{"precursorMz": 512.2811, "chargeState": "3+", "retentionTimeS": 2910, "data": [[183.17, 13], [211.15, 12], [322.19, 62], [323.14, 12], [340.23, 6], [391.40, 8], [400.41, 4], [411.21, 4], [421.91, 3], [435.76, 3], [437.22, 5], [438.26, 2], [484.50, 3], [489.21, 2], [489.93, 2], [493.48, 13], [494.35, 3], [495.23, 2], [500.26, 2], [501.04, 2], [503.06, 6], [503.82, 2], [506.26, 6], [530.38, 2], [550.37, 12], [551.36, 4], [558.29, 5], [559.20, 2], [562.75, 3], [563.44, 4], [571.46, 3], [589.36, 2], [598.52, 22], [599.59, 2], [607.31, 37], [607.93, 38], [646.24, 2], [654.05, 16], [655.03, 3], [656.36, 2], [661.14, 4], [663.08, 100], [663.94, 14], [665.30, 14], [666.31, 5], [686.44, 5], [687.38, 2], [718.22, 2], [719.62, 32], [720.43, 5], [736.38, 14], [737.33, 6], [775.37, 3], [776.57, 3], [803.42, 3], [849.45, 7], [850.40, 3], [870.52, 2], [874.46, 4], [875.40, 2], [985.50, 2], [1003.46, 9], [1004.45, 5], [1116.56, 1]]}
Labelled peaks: 183.17 [a2+], 211.15 [b2+], 322.19 [y2+], 340.23 [b3+], 391.40 [b7-H2O++], 400.41 [b7++], 411.21 [b4+], 435.76 [b8++], 437.22 [y3+], 438.26 [y3+ isotope], 493.48 [b9++], 550.37 [y4+], 551.36 [y4+ isotope], 558.29 [b5+], 559.20 [b5+ isotope], 562.75 [y9++], 598.52 [y10++ or b11-H2O++], 607.31 [b11++], 654.05 [y11-H2O++], 663.08 [y11++], 665.30 [y5+], 666.31 [y5+ isotope], 686.44 [b6+], 687.38 [b6+ isotope], 719.62 [y12++], 736.38 [y6+], 737.33 [y6+ isotope], 849.45 [y7+], 850.40 [y7+ isotope], 870.52 [b8+], 985.50 [b9+]
Peptide call: PLEAFKLADLDFR
Confidence in the match: 99%
Precursor mass error: +1.5 ppm
Bond coverage: 11 of 12
Neutral mass: 1533.821 Da
Peptide ends: one end was not made by the enzyme

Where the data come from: Experimental condition: run type: standard; material: synthetic tryptic peptide pool. The instrument was Orbitrap Fusion ETD, and the fragmentation method was CID. Fragment m/z values are accurate only to about 0.5. The peptides are synthetic standards.